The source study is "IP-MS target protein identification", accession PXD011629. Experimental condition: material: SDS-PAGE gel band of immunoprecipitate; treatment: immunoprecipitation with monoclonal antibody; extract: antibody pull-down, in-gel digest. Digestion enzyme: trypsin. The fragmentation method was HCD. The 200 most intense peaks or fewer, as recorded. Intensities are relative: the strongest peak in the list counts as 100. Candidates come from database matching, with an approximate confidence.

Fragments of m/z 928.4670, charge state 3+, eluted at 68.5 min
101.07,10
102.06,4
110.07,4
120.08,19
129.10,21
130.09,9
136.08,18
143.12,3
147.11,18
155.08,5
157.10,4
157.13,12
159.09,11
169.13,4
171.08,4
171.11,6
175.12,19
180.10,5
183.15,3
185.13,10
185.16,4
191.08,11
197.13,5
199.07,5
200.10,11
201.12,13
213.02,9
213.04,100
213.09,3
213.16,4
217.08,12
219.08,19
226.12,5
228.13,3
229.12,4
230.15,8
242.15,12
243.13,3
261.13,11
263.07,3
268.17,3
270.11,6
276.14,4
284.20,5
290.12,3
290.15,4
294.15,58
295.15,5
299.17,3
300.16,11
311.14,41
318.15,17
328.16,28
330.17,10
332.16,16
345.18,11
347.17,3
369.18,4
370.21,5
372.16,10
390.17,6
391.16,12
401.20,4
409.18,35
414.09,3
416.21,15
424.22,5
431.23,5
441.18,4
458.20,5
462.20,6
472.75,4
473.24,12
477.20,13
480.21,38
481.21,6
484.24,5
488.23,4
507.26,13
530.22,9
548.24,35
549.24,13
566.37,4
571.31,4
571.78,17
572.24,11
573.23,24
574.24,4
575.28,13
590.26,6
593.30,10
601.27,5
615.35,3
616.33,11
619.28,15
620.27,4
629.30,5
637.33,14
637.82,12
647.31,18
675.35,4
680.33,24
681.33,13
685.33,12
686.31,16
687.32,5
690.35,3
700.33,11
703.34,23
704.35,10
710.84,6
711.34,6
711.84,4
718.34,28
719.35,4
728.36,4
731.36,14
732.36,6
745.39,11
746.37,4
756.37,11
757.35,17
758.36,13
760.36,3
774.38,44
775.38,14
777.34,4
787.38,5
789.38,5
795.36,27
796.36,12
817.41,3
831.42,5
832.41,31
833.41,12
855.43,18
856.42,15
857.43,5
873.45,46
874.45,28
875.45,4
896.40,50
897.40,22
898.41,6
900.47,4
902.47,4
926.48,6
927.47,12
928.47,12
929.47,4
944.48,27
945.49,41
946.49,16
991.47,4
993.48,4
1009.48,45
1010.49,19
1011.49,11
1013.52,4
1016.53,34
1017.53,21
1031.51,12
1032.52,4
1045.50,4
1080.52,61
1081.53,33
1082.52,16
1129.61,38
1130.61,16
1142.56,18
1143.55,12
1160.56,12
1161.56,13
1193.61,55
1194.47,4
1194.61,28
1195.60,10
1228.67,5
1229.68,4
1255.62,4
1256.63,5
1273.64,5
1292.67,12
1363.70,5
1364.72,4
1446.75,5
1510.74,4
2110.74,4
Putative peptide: QAQFDIAVASEIM[+15.9949]AVLALTDSLADM[+15.9949]K (prob. 99%)
Elemental formula: C120H199N29O42S2 | Calculated mass: 2782.3769 Da | Intensity explained: 75% | Protein's organism: Homo sapiens | Neutral mass: 2782.379 Da | Order not shown by the fragments: Q1-A2, F4-D5
Fragment ions: 101.07 is a1 | 102.06 is E immonium | 120.08 is F immonium | 129.10 is y1-H2O | 130.09 is y1-NH3 | 143.12 is internal AV-CO | 147.11 is y1 | 157.13 is internal IA-CO | 171.11 is internal AV | 185.13 is internal IA | 185.16 is internal VL-CO | 191.08 is internal M[+15.9949]A-CO | 199.07 is internal SE-H2O | 200.10 is b2 | 201.12 is internal SL | 213.16 is internal VL | 217.08 is internal SE | 219.08 is internal M[+15.9949]A | 229.12 is internal DI | 230.15 is y2-CH4SO | 242.15 is internal AVA | 243.13 is internal EI | 261.13 is internal IM[+15.9949] | 263.07 is internal DM[+15.9949] | 276.14 is y2-H2O | 284.20 is internal IAV | 294.15 is y2 | 295.15 is y2 13C | 300.16 is internal DIA | 311.14 is b3-NH3 | 318.15 is internal M[+15.9949]AV | 328.16 is b3 | 330.17 is internal SEI | 332.16 is internal IM[+15.9949]A | 345.18 is y3-CH4SO | 347.17 is internal AQF | 372.16 is internal EIM[+15.9949]-H2O | 390.17 is internal EIM[+15.9949] | 391.16 is y3-H2O | 401.20 is internal ASEI | 409.18 is y3 | 416.21 is y4-CH4SO | 431.23 is internal IM[+15.9949]AV | 458.20 is b4-NH3 | 462.20 is y4-H2O | 477.20 is internal SEIM[+15.9949] | 480.21 is y4 | 481.21 is y4 13C | 572.24 is b5-H2O | 573.23 is b5-NH3 | 574.24 is b5-NH3 13C | 575.28 is y5-H2O | 590.26 is b5 | 593.30 is y5 | 616.33 is y6-CH4SO | 675.35 is a6 | 680.33 is y6 | 681.33 is y6 13C | 685.33 is b6-H2O | 686.31 is b6-NH3 | 687.32 is b6-NH3 13C | 703.34 is b6 | 704.35 is b6 13C | 731.36 is y7-CH4SO | 732.36 is y7-CH4SO 13C | 756.37 is b7-H2O | 757.35 is b7-NH3 | 758.36 is b7-NH3 13C | 774.38 is b7 | 775.38 is b7 13C | 777.34 is y7-H2O | 795.36 is y7 | 796.36 is y7 13C | 832.41 is y8-CH4SO | 833.41 is y8-CH4SO 13C | 855.43 is b8-H2O | 856.42 is b8-NH3 | 857.43 is b8-NH3 13C | 873.45 is b8 | 874.45 is b8 13C | 875.45 is b8 13C2 | 896.40 is y8 | 897.40 is y8 13C | 898.41 is y8 13C2 | 926.48 is b9-H2O | 928.47 is p³⁺ | 944.48 is b9 | 945.49 is y9-CH4SO | 946.49 is y9-CH4SO 13C | 991.47 is y9-H2O | 1009.48 is y9 | 1010.49 is y9 13C | 1011.49 is y9 13C2 | 1016.53 is y10-CH4SO | 1017.53 is y10-CH4SO 13C | 1031.51 is b10 | 1032.52 is b10 13C | 1080.52 is y10 | 1081.53 is y10 13C | 1082.52 is y10 13C2 | 1129.61 is y11-CH4SO | 1130.61 is y11-CH4SO 13C | 1142.56 is b11-H2O | 1160.56 is b11 | 1161.56 is b11 13C | 1193.61 is y11 | 1194.61 is y11 13C | 1195.60 is y11 13C2 | 1228.67 is y12-CH4SO | 1229.68 is y12-CH4SO 13C | 1256.63 is b12-NH3 | 1273.64 is b12 | 1292.67 is y12 | 1363.70 is y13 | 1446.75 is y14-CH4SO | 1510.74 is y14